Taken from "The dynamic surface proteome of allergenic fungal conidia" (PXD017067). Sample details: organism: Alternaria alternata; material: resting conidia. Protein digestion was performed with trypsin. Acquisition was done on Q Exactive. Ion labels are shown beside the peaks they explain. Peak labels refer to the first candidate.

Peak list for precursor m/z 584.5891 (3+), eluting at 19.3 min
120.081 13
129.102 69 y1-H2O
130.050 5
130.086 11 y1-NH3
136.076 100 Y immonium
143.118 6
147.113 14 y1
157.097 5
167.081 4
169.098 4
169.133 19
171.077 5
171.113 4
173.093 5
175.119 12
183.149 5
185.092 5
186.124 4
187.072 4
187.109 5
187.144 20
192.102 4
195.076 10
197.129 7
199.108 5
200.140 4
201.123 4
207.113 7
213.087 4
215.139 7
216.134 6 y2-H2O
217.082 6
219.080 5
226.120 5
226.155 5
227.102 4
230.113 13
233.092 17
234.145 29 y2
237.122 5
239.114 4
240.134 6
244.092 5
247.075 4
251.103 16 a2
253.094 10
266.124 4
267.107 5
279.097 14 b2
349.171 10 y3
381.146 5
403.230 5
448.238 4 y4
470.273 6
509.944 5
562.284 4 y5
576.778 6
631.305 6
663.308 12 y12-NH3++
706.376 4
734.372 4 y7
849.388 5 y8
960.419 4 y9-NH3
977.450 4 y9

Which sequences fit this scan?
- YDMIDHQDATNVDSK, 99%

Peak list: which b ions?
b2.